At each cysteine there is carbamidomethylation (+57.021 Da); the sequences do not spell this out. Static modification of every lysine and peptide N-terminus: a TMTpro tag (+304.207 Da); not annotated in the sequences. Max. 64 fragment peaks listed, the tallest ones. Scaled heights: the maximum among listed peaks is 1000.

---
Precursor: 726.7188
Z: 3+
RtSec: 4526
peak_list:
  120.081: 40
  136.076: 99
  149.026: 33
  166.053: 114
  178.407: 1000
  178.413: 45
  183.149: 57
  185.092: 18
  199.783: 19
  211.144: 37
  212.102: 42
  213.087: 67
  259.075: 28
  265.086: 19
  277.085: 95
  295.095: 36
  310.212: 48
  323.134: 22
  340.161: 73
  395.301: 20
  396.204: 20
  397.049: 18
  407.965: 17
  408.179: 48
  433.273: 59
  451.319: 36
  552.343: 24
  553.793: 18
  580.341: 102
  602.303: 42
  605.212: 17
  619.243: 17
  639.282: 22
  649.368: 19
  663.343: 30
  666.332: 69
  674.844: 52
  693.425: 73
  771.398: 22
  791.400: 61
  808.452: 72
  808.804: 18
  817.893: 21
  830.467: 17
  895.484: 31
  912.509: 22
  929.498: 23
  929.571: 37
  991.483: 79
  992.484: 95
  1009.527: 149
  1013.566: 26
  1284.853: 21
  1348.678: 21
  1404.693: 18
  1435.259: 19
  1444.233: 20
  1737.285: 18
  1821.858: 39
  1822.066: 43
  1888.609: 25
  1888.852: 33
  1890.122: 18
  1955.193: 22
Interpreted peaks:
166.053	y_1
295.095	y_2
408.179	y_3
830.467	y_7
433.273	b_1
580.341	b_2
693.425	b_3
808.452	b_4
895.484	b_5
1009.527	b_6
1348.678	b_9
277.085	y_2-H2O
552.343	a_2
310.212	int. PLV
340.161	int. PNQ
649.368	int. PNQPLV
120.081	imm F
Top candidate: QFIDSNPNQPLVILEM[Oxidation] (confidence 0.99)
Modifications: oxidation on M16
Calculated mass: 2177.1363 Da
Error: -0.8 ppm
Matched intensity: 29%
Cleavages seen: 10 of 15
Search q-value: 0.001
Protein: Alanine--tRNA ligase, cytoplasmic (AARS1, P49588)
Protein positions: 847-862
Specificity: one end was not made by the enzyme

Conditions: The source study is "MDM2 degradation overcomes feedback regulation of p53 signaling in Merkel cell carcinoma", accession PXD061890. The biological source of the sample is Homo sapiens. The peptides come from proteins digested with trypsin. Instrument and fragmentation method: Orbitrap Fusion Lumos, HCD.